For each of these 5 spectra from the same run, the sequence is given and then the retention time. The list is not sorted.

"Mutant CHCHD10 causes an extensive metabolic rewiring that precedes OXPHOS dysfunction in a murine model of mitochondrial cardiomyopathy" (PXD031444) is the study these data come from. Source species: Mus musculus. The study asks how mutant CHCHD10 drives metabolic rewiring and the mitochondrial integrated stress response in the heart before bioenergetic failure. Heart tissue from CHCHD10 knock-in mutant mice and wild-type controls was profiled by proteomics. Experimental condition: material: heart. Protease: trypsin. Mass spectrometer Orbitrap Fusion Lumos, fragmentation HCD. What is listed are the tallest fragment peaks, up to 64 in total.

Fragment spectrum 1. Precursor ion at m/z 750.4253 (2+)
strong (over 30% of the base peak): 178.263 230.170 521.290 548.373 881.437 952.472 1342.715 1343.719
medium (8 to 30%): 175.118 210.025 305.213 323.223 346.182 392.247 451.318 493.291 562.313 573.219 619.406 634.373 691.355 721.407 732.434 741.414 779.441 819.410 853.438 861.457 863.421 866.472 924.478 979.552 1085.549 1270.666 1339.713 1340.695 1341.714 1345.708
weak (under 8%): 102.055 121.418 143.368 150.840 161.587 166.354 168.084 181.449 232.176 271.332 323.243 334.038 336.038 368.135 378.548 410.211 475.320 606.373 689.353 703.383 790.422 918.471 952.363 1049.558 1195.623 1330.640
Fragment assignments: {"102.055": "immonium E", "305.213": "cleaved tag", "392.247": "b1", "451.318": "y1", "493.291": "a2", "521.290": "b2", "548.373": "y2", "606.373": "a3", "619.406": "y3", "634.373": "b3", "721.407": "b4", "741.414": "precursor-H2O++", "779.441": "y4", "853.438": "a5", "863.421": "b5-H2O", "866.472": "y5", "881.437": "b5", "924.478": "a6", "952.472": "b6", "979.552": "y6"}
Candidate: [+304.2071]-SELSC[+57.0215]APK[+304.2071]
Est. probability: 0.99
Competing matches: n/a
RT (min): 31.1

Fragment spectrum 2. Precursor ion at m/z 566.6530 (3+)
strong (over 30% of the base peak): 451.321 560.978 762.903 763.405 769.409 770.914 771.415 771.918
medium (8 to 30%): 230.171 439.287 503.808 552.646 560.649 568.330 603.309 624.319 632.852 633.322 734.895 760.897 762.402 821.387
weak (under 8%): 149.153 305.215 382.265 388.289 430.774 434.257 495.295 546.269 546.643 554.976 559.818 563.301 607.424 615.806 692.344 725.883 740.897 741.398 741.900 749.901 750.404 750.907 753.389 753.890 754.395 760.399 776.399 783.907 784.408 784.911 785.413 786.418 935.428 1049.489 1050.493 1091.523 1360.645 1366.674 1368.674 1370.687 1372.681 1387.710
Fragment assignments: {"305.215": "cleaved tag", "382.265": "y3++", "430.774": "y4-NH3++", "434.257": "b1", "439.287": "y4++", "451.321": "y1", "495.295": "y5-NH3++", "503.808": "y5++", "546.269": "b6++", "559.818": "y6-NH3++", "560.649": "precursor-H2O+++", "560.978": "precursor-NH3+++", "563.301": "b2", "568.330": "y6++", "607.424": "y2", "615.806": "b7-NH3++", "624.319": "b7++", "632.852": "y7++", "692.344": "b3", "821.387": "b4", "935.428": "b5", "1091.523": "b6"}
Candidate: [+304.2071]-EEEENRRK[+304.2071]
Est. probability: 0.99
Competing matches: n/a
RT (min): 9.5

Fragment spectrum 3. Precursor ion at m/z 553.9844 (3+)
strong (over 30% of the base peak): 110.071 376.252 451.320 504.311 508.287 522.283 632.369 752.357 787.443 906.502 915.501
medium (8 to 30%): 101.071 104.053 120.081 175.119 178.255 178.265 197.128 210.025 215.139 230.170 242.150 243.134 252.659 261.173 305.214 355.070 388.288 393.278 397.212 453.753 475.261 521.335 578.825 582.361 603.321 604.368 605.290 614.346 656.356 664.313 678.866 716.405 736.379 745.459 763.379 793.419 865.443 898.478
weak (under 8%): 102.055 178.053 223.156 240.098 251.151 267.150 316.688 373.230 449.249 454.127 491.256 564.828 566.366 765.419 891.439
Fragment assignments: {"101.071": "immonium Q", "175.119": "y1", "305.214": "cleaved tag", "376.252": "b1", "449.249": "y8-H2O++", "475.261": "y4", "504.311": "b2", "578.825": "y10++", "603.321": "y5", "632.369": "b3", "716.405": "y6", "745.459": "b4", "787.443": "y7", "898.478": "y8-NH3", "915.501": "y8"}
Candidate: [+304.2071]-AQQIQALQSNVR
Est. probability: 0.90
Competing matches: n/a
RT (min): 42.4

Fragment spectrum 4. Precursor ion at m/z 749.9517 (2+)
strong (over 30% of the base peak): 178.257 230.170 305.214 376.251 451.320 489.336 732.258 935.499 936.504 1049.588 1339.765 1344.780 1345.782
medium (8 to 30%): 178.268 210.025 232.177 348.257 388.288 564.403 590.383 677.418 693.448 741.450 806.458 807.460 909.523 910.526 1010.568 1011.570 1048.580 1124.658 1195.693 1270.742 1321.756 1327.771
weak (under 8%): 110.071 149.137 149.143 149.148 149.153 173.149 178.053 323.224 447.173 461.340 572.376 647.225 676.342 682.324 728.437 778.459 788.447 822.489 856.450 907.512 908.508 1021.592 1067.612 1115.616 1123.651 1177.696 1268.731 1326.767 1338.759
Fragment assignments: {"305.214": "cleaved tag", "348.257": "a1", "376.251": "b1", "447.173": "TSEE internal", "451.320": "y1", "461.340": "a2", "489.336": "b2", "564.403": "y2", "572.376": "b3-H2O", "590.383": "b3", "677.418": "b4", "693.448": "y3", "778.459": "a5", "788.447": "b5-H2O", "806.458": "b5", "807.460": "b5 iso1", "822.489": "y4", "909.523": "y5", "935.499": "b6", "1010.568": "y6", "1048.580": "b7", "1123.651": "y7"}
Candidate: [+304.2071]-ALTSEEIK[+304.2071]
Est. probability: 0.99
Competing matches: n/a
RT (min): 44.7

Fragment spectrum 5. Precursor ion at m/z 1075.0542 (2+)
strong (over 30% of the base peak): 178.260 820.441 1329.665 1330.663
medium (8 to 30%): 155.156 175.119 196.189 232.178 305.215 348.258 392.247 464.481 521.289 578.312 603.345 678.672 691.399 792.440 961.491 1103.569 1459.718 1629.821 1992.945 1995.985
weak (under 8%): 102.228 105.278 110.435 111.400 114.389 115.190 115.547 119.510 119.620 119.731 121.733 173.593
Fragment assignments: {"175.119": "y1", "305.215": "cleaved tag", "392.247": "b1", "521.289": "b2", "578.312": "b3", "603.345": "y5", "691.399": "b4", "792.440": "a5", "820.441": "b5", "961.491": "y9", "1103.569": "y11", "1329.665": "y13", "1330.663": "y13 iso1"}
Candidate: [+304.2071]-SEGLEPEAAGTAESEVLR
Est. probability: 0.99
Competing matches: n/a
RT (min): 55.1